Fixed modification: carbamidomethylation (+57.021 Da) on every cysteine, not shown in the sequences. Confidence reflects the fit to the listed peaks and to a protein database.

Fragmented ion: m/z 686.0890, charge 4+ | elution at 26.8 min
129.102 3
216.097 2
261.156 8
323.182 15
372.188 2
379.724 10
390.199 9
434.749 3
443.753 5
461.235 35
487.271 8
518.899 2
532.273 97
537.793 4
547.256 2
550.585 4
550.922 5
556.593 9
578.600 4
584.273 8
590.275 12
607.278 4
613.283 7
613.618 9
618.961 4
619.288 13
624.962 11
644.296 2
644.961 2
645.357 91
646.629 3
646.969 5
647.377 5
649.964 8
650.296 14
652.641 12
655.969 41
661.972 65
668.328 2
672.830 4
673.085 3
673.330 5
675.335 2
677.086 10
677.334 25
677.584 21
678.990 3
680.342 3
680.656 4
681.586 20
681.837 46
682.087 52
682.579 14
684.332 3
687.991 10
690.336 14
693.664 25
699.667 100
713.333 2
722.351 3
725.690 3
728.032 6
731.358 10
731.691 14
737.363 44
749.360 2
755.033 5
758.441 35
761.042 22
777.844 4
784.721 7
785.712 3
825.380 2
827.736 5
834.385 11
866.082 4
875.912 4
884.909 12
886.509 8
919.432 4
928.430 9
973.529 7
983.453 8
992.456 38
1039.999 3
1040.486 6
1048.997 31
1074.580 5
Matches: {"ENSKNEESKHNQELTSQLLAAENK": "90%"}
Modifications: none | Formula: C112H185N35O45 | Calculated mass: 2740.3264 Da | Matched intensity: 71% | Bond coverage: 10 of 23 | Precursor neutral mass: 2740.327 Da | Residues the ladder does not order: E1-E13, N23-K24
Fragment ions: 129.102 [y1-H2O] | 216.097 [a2] | 261.156 [y2] | 323.182 [y6++] | 372.188 [y3-H2O] | 379.724 [y7++] | 390.199 [y3] | 434.749 [y8-H2O++] | 443.753 [y8++] | 461.235 [y4] | 487.271 [y9++] | 518.899 [b13+++] | 532.273 [y5] | 537.793 [y10++] | 556.593 [b14+++] | 590.275 [b15+++] | 619.288 [b16+++] | 645.357 [y6] | 661.972 [b17+++] | 681.586 [precursor-H2O++++] | 681.837 [precursor-NH3++++] | 682.087 [precursor-NH3++++ M+1] | 699.667 [b18+++] | 737.363 [b19+++] | 758.441 [y7] | 761.042 [b20+++] | 777.844 [b13++] | 784.721 [b21+++] | 825.380 [b14-H2O++] | 827.736 [b22+++] | 834.385 [b14++] | 875.912 [b15-H2O++] | 884.909 [b15++] | 886.509 [y8] | 928.430 [b16++] | 973.529 [y9] | 983.453 [b17-H2O++] | 992.456 [b17++] | 1039.999 [b18-H2O++] | 1040.486 [b18-NH3++] | 1048.997 [b18++] | 1074.580 [y10]

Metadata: Sample details: run type: standard. How were the ions fragmented? By HCD. The peptides are synthetic standards.